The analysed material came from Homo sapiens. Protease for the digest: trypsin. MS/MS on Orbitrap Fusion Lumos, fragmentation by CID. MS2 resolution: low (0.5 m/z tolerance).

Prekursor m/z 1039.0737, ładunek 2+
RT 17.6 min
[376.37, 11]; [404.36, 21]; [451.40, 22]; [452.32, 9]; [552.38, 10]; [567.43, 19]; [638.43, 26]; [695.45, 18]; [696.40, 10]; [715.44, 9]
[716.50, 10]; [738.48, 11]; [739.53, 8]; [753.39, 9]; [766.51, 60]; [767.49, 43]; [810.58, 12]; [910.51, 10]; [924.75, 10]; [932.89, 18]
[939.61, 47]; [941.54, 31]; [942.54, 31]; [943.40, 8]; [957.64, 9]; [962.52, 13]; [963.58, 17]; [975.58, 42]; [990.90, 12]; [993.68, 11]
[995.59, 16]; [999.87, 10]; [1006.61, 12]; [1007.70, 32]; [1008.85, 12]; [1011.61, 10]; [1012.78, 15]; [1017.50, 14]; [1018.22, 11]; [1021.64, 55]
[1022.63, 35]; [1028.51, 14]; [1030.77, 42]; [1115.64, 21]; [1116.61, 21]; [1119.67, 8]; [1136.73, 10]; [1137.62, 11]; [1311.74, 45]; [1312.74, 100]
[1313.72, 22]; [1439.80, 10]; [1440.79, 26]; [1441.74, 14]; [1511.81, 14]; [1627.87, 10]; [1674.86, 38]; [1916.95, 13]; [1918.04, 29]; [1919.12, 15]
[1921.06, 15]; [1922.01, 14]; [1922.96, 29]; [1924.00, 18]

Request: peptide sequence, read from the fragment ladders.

The neutral mass of the precursor (m/z 1039.0737, 2+) is 2076.133 Da.

For the y series, read from the C-terminus and start from water plus a proton (19.018):
y1 451.40: +432.38 = K(+304.21)
y2 552.38: +100.98 = T
y3 715.44: +163.06 = Y
y5 941.54: +226.10 = possibly E + P, or L/I + L/I (order not shown)
y6 1028.51: +86.97 = S
y7 1115.64: +87.13 = S
y9 1311.74: +196.10 = possibly P + V (order not shown)
y(n) 1439.80: +128.06 = possibly Q, or A + G (order not shown)
Last y -> MH+ (whole peptide): 637.34 = possibly F + W, or M(+15.99) + W, after taking off the terminal +304.21 (order not shown)

Stepping through the b ions from the N-terminus, beginning from a proton (1.007):
b1 404.36: +403.35 = V with the terminal +304.21
b2 567.43: +163.07 = Y
b3 638.43: +71.00 = A
b4 695.45: +57.02 = G
b5 766.51: +71.06 = A
b7 962.52: +196.01 = possibly P + V (order not shown)
b9 1136.73: +174.21 = possibly A + C, or S + S (order not shown)

These steps get as far as (+304.21)-VYAGA{196.01}SS{226.10}YTK(+304.21), leaving the gaps open.

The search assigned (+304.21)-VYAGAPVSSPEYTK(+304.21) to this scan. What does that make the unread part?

PV accounts for the 196.01 gap (calc. 196.121).
PE accounts for the 226.10 gap (calc. 226.095).
Its calculated mass is 2076.139 Da, and the precursor gives 2076.133.

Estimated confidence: firm
Annotation: 376.37 [a1] | 404.36 [b1] | 451.40 [y1] | 452.32 [y1 isotope] | 552.38 [y2] | 567.43 [b2] | 638.43 [b3] | 695.45 [b4] | 696.40 [b4 isotope] | 715.44 [y3] | 738.48 [a5] | 766.51 [b5] | 941.54 [y5] | 962.52 [b7] | 1011.61 [y6-NH3] | 1021.64 [a8] | 1028.51 [y6] | 1115.64 [y7] | 1136.73 [b9] | 1311.74 [y9] | 1439.80 [y11]